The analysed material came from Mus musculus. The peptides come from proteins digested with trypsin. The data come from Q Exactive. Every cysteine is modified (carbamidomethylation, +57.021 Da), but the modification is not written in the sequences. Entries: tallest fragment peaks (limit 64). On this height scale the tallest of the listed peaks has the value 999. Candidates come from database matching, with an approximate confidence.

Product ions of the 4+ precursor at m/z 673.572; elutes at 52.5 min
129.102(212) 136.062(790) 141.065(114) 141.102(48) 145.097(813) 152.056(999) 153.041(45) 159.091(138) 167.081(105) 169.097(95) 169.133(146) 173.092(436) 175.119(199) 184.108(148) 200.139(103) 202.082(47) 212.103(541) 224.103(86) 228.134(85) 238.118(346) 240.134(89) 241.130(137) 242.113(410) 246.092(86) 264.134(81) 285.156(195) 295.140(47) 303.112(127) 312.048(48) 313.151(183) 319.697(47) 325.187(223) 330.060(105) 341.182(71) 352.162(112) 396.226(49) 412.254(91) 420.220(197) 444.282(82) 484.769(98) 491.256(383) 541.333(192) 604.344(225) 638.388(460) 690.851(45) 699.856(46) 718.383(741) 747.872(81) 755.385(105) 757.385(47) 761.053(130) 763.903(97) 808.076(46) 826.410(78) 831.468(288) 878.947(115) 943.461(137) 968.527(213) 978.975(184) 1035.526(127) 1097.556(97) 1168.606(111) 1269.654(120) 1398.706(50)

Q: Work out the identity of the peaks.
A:
141.102 → int(AP-CO)
145.097 → a2
169.097 → int(AP)
173.092 → b2
175.119 → y1
184.108 → int(PN-CO)
200.139 → int(NL-CO)
212.103 → int(PN)
228.134 → int(NL)
242.113 → b3-H3PO4
313.151 → b4-H3PO4
325.187 → int(PNL)
396.226 → int(APNL)
412.254 → int(LNLA)
420.220 → y4
484.769 → y9 2+
491.256 → y5
604.344 → y6
690.851 → y13-H2O 2+
699.856 → y13 2+
718.383 → y7
755.385 → y14-NH3 2+
761.053 → y21 3+
763.903 → y14 2+
831.468 → y8
878.947 → y16 2+
943.461 → y17 2+
968.527 → y9
978.975 → y18 2+
1035.526 → y19 2+
1168.606 → y11
1269.654 → y12
1398.706 → y13

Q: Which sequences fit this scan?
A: TAS(+79.97)APNLAETEKETAEHLNLAGTSR
Reliability: secure, 98%

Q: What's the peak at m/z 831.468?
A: The ion observed at m/z 831.468 is y8. It represents the last 8 residues (LNLAGTSR), charge 1+.

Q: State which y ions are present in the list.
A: y1, y4, y5, y6, y7, y8, y9, y11, y12, y13, y14, y16, y17, y18, y19 and y21.

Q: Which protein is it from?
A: Liprin-beta-1 (Ppfibp1, Q8C8U0), residues 498 to 522.